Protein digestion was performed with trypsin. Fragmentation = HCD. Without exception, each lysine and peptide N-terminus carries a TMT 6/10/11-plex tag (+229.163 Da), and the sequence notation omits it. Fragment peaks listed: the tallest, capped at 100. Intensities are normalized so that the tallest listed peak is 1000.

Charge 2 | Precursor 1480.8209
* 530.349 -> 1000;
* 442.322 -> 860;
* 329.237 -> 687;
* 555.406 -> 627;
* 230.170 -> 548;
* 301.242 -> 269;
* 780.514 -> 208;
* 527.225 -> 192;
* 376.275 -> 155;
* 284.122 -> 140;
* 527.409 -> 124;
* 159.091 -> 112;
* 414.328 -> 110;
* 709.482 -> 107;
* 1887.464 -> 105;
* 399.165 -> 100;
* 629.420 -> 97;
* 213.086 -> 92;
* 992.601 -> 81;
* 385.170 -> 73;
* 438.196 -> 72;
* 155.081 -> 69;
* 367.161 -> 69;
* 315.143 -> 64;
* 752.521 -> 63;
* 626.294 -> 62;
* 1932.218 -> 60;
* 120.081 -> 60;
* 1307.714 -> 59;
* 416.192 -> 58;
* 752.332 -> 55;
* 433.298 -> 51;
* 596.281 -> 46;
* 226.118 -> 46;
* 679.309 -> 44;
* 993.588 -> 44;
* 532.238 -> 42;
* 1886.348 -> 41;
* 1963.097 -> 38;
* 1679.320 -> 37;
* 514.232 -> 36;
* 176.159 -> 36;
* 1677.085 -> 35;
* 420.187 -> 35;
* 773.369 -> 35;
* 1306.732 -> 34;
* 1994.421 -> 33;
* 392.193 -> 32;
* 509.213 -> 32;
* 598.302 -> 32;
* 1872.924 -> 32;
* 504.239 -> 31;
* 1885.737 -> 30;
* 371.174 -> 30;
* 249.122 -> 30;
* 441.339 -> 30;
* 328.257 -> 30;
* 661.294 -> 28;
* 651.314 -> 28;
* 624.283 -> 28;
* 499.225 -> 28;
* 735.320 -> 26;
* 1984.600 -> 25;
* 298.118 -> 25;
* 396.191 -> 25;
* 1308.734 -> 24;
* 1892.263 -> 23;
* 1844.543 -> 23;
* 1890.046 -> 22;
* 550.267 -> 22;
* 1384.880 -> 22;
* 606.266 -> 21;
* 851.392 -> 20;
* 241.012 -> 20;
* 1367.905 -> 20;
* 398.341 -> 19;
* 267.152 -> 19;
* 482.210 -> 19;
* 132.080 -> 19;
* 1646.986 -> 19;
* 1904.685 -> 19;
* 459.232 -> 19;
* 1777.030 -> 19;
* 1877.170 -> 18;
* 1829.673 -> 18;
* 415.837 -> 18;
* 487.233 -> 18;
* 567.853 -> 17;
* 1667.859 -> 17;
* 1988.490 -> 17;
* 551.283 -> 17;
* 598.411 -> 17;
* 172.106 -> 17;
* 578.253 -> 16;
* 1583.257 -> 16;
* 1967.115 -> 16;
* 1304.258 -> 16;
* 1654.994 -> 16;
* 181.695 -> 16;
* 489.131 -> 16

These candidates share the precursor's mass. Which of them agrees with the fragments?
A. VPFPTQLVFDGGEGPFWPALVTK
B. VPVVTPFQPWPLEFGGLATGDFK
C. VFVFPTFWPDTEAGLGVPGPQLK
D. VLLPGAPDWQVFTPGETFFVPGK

Select D (VLLPGAPDWQVFTPGETFFVPGK).

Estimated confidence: 0.90
Peak labels: imm F (120.08), internal PG (155.08), imm W (159.09), internal PD (213.09), internal PGA (226.12), cleaved tag (230.17), internal FT (249.12), internal APD (284.12), a1 (301.24), internal WQ (315.14), b1 (329.24), y1 (376.28), internal TPGE (385.17), internal TFF (396.19), internal PDW (399.17), a2 (414.33), y2 (433.30), internal PGAPD (438.20), b2 (442.32), internal PDWQ (527.23), a3 (527.41), y3 (530.35), internal PGETF (532.24), b3 (555.41), internal PDWQV (626.29), y4 (629.42), internal PGETFF (679.31), b5 (709.48), a6 (752.52), b6 (780.51), b8 (992.60), b10 (1306.73), y10 (1307.71)